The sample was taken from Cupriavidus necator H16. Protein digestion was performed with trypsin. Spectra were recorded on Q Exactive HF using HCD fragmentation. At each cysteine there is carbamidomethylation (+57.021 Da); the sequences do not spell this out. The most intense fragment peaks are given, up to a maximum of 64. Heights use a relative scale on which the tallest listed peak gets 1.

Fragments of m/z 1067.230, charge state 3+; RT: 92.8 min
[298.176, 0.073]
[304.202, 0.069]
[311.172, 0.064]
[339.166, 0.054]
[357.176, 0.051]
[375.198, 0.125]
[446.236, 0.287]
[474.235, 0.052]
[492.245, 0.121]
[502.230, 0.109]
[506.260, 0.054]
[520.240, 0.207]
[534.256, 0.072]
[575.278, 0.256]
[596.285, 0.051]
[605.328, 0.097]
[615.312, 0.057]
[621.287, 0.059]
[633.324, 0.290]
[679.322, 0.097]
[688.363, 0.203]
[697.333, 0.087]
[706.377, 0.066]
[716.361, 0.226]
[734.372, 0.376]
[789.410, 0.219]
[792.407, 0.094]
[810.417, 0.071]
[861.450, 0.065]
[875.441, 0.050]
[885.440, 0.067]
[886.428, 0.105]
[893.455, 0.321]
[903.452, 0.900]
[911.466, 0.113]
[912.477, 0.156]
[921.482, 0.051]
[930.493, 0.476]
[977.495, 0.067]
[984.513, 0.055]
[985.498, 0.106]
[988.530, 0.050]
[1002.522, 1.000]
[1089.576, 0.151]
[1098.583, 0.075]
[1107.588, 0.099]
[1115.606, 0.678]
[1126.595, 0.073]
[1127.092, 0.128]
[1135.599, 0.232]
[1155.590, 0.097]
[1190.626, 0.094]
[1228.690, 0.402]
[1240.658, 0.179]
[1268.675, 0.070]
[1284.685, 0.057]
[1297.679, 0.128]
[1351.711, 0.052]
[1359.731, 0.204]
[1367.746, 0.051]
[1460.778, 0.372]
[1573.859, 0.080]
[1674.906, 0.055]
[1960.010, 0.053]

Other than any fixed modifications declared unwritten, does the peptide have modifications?
None to report.

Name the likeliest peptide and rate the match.
EVAGYITPVPGGVGPMTITMLLVNTLEAAER
How sure: very high, 99%

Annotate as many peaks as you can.
298.176 (int(TPV)), 311.172 (int(VPGG)), 339.166 (b4-H2O), 357.176 (b4), 375.198 (y3), 446.236 (y4), 492.245 (a5), 502.230 (b5-H2O), 520.240 (b5), 575.278 (y5), 605.328 (a6), 615.312 (b6-H2O), 633.324 (b6), 688.363 (y6), 706.377 (a7), 716.361 (b7-H2O), 734.372 (b7), 789.410 (y7), 885.440 (y8-H2O), 886.428 (y8-NH3), 903.452 (y8), 912.477 (b9-H2O), 930.493 (b9), 984.513 (y9-H2O), 985.498 (y9-NH3), 1002.522 (y9), 1098.583 (y10-NH3), 1115.606 (y10), 1126.595 (y22-H2O(2+)), 1127.092 (y22-NH3(2+)), 1135.599 (y22(2+)), 1228.690 (y11), 1240.658 (b13), 1297.679 (b14), 1359.731 (y12), 1460.778 (y13), 1573.859 (y14), 1674.906 (y15), 1960.010 (y18)

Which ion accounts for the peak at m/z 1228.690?
m/z 1228.690 is identified as y11, representing the last 11 residues (LLVNTLEAAER), charge 1+.

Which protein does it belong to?
Bifunctional protein FolD (folD, Q0KBW5), residues 250 to 280.

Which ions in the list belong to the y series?
y3, y4, y5, y6, y7, y8, y9, y10, y11, y12, y13, y14, y15, y18 and y22.

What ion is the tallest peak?
m/z 1002.522 is identified as y9, representing the last 9 residues (VNTLEAAER), charge 1+.